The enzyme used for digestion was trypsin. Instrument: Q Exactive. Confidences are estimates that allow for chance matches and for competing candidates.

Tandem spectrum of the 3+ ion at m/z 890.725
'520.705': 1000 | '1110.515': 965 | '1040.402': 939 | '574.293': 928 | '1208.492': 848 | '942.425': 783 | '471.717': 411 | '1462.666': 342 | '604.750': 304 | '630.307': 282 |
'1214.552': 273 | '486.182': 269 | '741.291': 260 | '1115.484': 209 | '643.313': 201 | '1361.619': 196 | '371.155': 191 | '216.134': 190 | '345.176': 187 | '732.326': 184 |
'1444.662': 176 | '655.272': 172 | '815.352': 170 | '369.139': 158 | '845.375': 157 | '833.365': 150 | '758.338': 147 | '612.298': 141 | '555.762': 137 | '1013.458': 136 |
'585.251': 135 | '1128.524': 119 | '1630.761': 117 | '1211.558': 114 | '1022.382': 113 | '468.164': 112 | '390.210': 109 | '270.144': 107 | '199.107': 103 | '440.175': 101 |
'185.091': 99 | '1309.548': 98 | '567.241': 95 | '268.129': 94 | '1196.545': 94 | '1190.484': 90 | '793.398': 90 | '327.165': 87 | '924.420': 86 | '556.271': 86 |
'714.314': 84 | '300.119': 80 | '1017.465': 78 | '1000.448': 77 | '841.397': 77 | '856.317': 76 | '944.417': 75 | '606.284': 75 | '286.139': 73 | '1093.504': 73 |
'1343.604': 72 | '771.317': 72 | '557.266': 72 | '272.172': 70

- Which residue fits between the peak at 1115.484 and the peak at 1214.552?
  The peaks are 99.068 apart, matching valine (V) with residue mass 99.068.

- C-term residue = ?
  Arginine, i.e. R.

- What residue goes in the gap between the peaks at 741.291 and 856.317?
  The residue mass of aspartate (D) is 115.027, which matches the gap of 115.026.

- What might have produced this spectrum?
  SKEPSTPGTDDVFTPAPSDS(ph)PSSQR - 99%

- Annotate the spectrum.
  [(390.210, "y3"), (574.293, "y5"), (741.291, "y6"), (856.317, "y7"), (1040.402, "y9"), (520.705, "y9++"), (1208.492, "y11"), (604.750, "y11++"), (1309.548, "y12"), (655.272, "y12++"), (216.134, "b2"), (345.176, "b3"), (630.307, "b6"), (1000.448, "b10"), (1115.484, "b11"), (1214.552, "b12"), (1361.619, "b13"), (1462.666, "b14"), (1630.761, "b16"), (557.266, "y5-NH3"), (643.313, "y6-H3PO4"), (758.338, "y7-H3PO4"), (845.375, "y8-H3PO4"), (942.425, "y9-H3PO4"), (471.717, "y9-H3PO4++"), (1013.458, "y10-H3PO4"), (1110.515, "y11-H3PO4"), (1190.484, "y11-H2O"), (555.762, "y11-H3PO4++"), (1211.558, "y12-H3PO4"), (606.284, "y12-H3PO4++"), (199.107, "b2-NH3"), (327.165, "b3-H2O"), (612.298, "b6-H2O"), (1196.545, "b12-H2O"), (1343.604, "b13-H2O"), (1444.662, "b14-H2O"), (185.091, "internal PS"), (268.129, "internal PST-H2O"), (270.144, "internal TPA"), (286.139, "internal PST"), (300.119, "internal PSD"), (371.155, "internal PGTD"), (486.182, "internal PGTDD"), (585.251, "internal PGTDDV")]

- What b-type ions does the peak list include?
  b2, b3, b6, b10, b11, b12, b13, b14 and b16.